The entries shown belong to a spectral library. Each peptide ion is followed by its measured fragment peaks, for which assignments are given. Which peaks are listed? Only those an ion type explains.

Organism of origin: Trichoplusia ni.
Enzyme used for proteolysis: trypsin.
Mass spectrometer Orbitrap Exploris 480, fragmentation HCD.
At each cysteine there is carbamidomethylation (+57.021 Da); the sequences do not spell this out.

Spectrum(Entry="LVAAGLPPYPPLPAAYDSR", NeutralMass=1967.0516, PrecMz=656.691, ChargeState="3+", msms=[
    (136.077, 36, "imm Y"),
    (141.104, 10, "int. PA-CO"),
    (167.119, 6, "int. PP-CO"),
    (169.099, 11, "int. PA"),
    (175.120, 6, "y1"),
    (183.151, 7, "int. LP-CO"),
    (185.166, 39, "a2"),
    (195.114, 16, "int. PP"),
    (200.105, 8, "int. AAG"),
    (211.146, 9, "int. LP"),
    (213.161, 26, "b2"),
    (233.130, 7, "int. PY-CO"),
    (240.136, 5, "int. PAA"),
    (242.151, 5, "int. VAA"),
    (261.125, 7, "int. PY"),
    (262.153, 81, "y2"),
    (284.199, 12, "b3"),
    (308.199, 26, "int. LPP"),
    (313.190, 11, "int. AAGL"),
    (358.178, 52, "int. PPY"),
    (390.190, 37, "y7++"),
    (412.258, 11, "b5"),
    (455.232, 5, "int. PPYP"),
    (497.350, 8, "a6"),
    (518.227, 7, "int. PAAYD"),
    (525.343, 26, "b6"),
    (540.246, 4, "y4"),
    (543.786, 87, "y10++"),
    (611.280, 15, "y5"),
    (622.400, 6, "b7"),
    (665.369, 16, "int. PPYPPL"),
    (682.322, 20, "y6"),
    (722.372, 36, "y13++"),
    (722.874, 41, "y13++ 13C"),
    (762.355, 4, "y7-NH3"),
    (779.374, 100, "y7"),
    (854.519, 8, "a9"),
    (882.513, 20, "b9"),
    (892.461, 13, "y8"),
    (989.513, 59, "y9"),
    (1086.563, 43, "y10"),
    (1346.680, 7, "y12"),
    (1347.685, 8, "y12 13C"),
    (1443.745, 5, "y13")
])
Posterior probability: 99%

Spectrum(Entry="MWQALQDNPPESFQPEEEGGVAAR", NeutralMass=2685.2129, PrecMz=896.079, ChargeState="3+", msms=[
    (120.082, 15, "imm F"),
    (159.093, 4, "imm W"),
    (175.121, 6, "y1"),
    (199.110, 8, "int. PE-CO"),
    (207.114, 4, "int. SF-CO"),
    (227.104, 9, "int. PE"),
    (235.110, 2, "int. SF"),
    (246.158, 3, "y2"),
    (276.137, 3, "int. FQ"),
    (290.134, 9, "a2"),
    (313.189, 3, "int. QAL"),
    (314.138, 3, "int. PES"),
    (315.147, 3, "int. WQ"),
    (317.196, 6, "y3"),
    (318.128, 9, "b2"),
    (324.157, 9, "int. PPE"),
    (356.148, 4, "int. PEE"),
    (358.139, 3, "int. QDN"),
    (386.186, 2, "y8-NH3++"),
    (411.192, 5, "int. PPES"),
    (446.190, 12, "b3"),
    (473.289, 3, "y5"),
    (507.749, 18, "y10++"),
    (517.228, 12, "b4"),
    (530.310, 13, "y6"),
    (562.774, 6, "y11-H2O++"),
    (589.266, 3, "int. PESFQ"),
    (602.318, 2, "a5"),
    (630.314, 7, "b5"),
    (659.350, 9, "y7"),
    (686.319, 20, "int. PPESFQ"),
    (758.370, 3, "b6"),
    (788.395, 19, "y8"),
    (801.883, 5, "y15++"),
    (841.894, 3, "y16-NH3++"),
    (850.405, 26, "y16++"),
    (873.408, 2, "b7"),
    (917.441, 10, "y9"),
    (987.448, 5, "b8"),
    (996.482, 2, "y10-H2O"),
    (1014.492, 100, "y10"),
    (1125.534, 7, "y11-NH3"),
    (1142.547, 10, "y11"),
    (1289.625, 3, "y12"),
    (1376.651, 3, "y13"),
    (1602.760, 6, "y15"),
    (1699.800, 2, "y16")
])
Posterior probability: 99%

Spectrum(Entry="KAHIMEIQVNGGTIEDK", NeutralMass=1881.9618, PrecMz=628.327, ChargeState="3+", msms=[
    (129.103, 18, "y1-H2O"),
    (147.114, 14, "y1"),
    (183.114, 9, "b2-NH3"),
    (197.130, 6, "int. TI-H2O"),
    (200.140, 12, "b2"),
    (209.105, 7, "int. AH"),
    (215.141, 7, "int. TI"),
    (216.100, 7, "int. GGT"),
    (223.157, 5, "int. HI-CO"),
    (242.152, 11, "int. IQ"),
    (251.152, 11, "int. HI"),
    (261.092, 10, "int. ME"),
    (262.142, 35, "y2"),
    (319.190, 5, "b3-H2O"),
    (322.189, 8, "int. AHI"),
    (330.144, 9, "int. NGGT"),
    (337.200, 16, "b3"),
    (355.688, 29, "b6++"),
    (373.174, 27, "y3-H2O"),
    (391.184, 26, "y3"),
    (412.232, 23, "b7++"),
    (422.289, 6, "a4"),
    (450.285, 23, "b4"),
    (467.747, 10, "b8-NH3++"),
    (468.249, 10, "b8-NH3++ 13C"),
    (476.261, 39, "b8++"),
    (504.269, 21, "y4"),
    (511.238, 6, "int. HIME"),
    (521.768, 5, "y10-H2O++"),
    (581.328, 14, "b5"),
    (605.317, 11, "y5"),
    (662.341, 23, "y6"),
    (682.377, 7, "a6"),
    (692.362, 8, "b6-H2O"),
    (710.370, 79, "b6"),
    (719.362, 66, "y7"),
    (795.461, 11, "a7"),
    (805.445, 5, "b7-H2O"),
    (816.382, 22, "y8-NH3"),
    (823.457, 51, "b7"),
    (833.406, 100, "y8"),
    (915.452, 11, "y9-NH3"),
    (923.520, 7, "a8"),
    (932.474, 41, "y9"),
    (951.515, 48, "b8"),
    (1043.515, 14, "y10-NH3"),
    (1050.587, 9, "b9"),
    (1060.537, 8, "y10")
])
Posterior probability: 99%

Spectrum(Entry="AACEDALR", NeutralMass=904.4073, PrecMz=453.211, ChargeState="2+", msms=[
    (133.044, 59, "imm C(cam)"),
    (143.083, 31, "b2"),
    (158.094, 5, "y1-NH3"),
    (175.120, 36, "y1"),
    (204.081, 6, "int. AC-CO"),
    (232.076, 10, "int. AC"),
    (262.087, 12, "int. CE-CO"),
    (271.179, 5, "y2-NH3"),
    (275.119, 2, "a3"),
    (288.205, 16, "y2"),
    (290.083, 10, "int. CE"),
    (303.114, 7, "b3"),
    (316.116, 3, "int. EDA"),
    (359.242, 39, "y3"),
    (373.170, 15, "y6-H2O++"),
    (373.667, 5, "y6-NH3++"),
    (382.176, 22, "y6++"),
    (405.110, 8, "int. CED"),
    (417.695, 2, "y7++"),
    (457.242, 3, "y4-NH3"),
    (474.270, 65, "y4"),
    (476.147, 6, "int. ACED"),
    (585.302, 13, "y5-H2O"),
    (603.314, 81, "y5"),
    (745.340, 3, "y6-H2O"),
    (746.320, 7, "y6-NH3"),
    (763.346, 100, "y6"),
    (834.383, 14, "y7")
])
Posterior probability: 99%

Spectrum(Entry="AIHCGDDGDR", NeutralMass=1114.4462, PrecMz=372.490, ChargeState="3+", msms=[
    (133.044, 7, "imm C(cam)"),
    (157.135, 38, "a2"),
    (158.094, 9, "y1-NH3"),
    (175.120, 92, "y1"),
    (223.157, 11, "int. IH-CO"),
    (251.152, 30, "int. IH"),
    (273.122, 8, "y2-NH3"),
    (290.149, 13, "y2"),
    (298.099, 25, "int. HC"),
    (304.179, 7, "b3-H2O"),
    (322.190, 19, "b3"),
    (347.169, 100, "y3"),
    (457.168, 32, "y8-H2O++"),
    (462.197, 50, "y4"),
    (466.174, 21, "y8++"),
    (470.150, 22, "int. HCGD"),
    (539.242, 8, "b5"),
    (559.217, 12, "y5-H2O"),
    (577.226, 11, "y5"),
    (634.247, 17, "y6"),
    (654.270, 10, "b6"),
    (776.268, 19, "y7-H2O"),
    (777.254, 8, "y7-NH3"),
    (794.280, 37, "y7")
])
Posterior probability: 99%

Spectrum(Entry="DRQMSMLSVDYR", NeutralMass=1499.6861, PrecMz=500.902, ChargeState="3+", msms=[
    (159.114, 13, "int. SV-CO"),
    (175.121, 19, "y1"),
    (187.110, 9, "int. SV"),
    (321.157, 15, "y2-NH3"),
    (338.184, 100, "y2"),
    (400.194, 10, "b3"),
    (453.212, 32, "y3"),
    (531.239, 14, "b4"),
    (552.282, 17, "y4"),
    (600.259, 17, "b5-H2O"),
    (618.272, 49, "b5"),
    (639.314, 93, "y5"),
    (721.318, 32, "a6"),
    (749.311, 71, "b6"),
    (752.401, 26, "y6")
])
Posterior probability: 99%